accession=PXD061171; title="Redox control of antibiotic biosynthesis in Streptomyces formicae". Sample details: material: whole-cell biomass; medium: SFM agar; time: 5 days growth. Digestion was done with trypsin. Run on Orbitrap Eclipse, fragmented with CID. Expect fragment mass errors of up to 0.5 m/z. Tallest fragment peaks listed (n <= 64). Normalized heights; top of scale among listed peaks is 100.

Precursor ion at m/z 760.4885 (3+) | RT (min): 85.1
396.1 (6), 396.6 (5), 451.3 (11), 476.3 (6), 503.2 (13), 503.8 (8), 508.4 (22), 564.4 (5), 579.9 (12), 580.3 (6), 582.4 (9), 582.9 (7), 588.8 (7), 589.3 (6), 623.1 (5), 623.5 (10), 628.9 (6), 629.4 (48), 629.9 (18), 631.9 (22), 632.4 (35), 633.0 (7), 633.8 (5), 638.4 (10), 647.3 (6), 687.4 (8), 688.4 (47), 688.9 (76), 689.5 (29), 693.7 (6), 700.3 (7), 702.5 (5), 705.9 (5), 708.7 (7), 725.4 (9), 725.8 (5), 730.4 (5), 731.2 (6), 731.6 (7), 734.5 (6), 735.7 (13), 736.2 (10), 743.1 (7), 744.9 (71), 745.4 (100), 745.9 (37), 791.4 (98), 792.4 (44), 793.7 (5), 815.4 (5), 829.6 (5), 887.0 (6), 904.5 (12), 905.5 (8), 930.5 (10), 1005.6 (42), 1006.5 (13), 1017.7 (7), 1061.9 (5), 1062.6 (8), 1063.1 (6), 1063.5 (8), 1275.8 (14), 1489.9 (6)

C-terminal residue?
The residue is lysine (K).

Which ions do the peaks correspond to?
451.3 [y1]; 508.4 [y2]; 791.4 [y5]; 904.5 [y6]; 1017.7 [y7]; 476.3 [b3^2]; 582.4 [b5^2]; 631.9 [b6^2]; 688.9 [b7^2]; 745.4 [b8^2]; 793.7 [b9^2]; 736.2 [b8-H2O^2]; 792.4 [y5 13C]; 905.5 [y6 13C]

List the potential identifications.
[+304.2071]-K[+304.2071]VDVLVILPADGK[+304.2071]
Probability: 0.99

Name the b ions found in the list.
b3, b5, b6, b7, b8 and b9.